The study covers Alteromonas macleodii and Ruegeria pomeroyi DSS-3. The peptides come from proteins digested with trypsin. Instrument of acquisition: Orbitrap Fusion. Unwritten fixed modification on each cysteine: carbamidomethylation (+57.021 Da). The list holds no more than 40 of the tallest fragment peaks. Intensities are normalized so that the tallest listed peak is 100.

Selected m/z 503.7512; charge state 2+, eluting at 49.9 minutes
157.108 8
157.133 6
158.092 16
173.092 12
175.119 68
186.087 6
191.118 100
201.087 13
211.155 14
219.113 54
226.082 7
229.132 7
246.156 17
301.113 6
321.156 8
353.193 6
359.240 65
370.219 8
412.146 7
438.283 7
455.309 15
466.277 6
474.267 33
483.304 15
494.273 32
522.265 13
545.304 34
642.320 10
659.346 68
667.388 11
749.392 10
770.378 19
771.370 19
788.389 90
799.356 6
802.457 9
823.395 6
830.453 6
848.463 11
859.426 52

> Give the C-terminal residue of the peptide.
Arginine [R].

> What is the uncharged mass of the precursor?
Neutral mass: 1005.488 Da; formula: (m/z − 1.00728) × 2.

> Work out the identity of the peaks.
mz,ion
175.12,y1 +R
246.16,y2 +A
359.24,y3 +L
474.27,y4 +D
545.30,y5 +A
659.35,y6 +N
788.39,y7 +E
859.43,y8 +A
219.11,b2 +FA
157.11,y1-18
158.09,y1-17
229.13,y2-17
642.32,y6-17
770.38,y7-18
771.37,y7-17
191.12,a2
173.09,internal AE-28
186.09,internal NA
201.09,internal AE
301.11,internal NAD

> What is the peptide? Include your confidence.
FAENADLAR (prob. 99%)
Likely co-fragmented peptide: RVNIPSYR, charge 2, m/z 502.79; its peaks: b3 370.22, b4 483.30, y4 522.27, b6 667.39, y6 749.39, b7 830.45, y7 848.46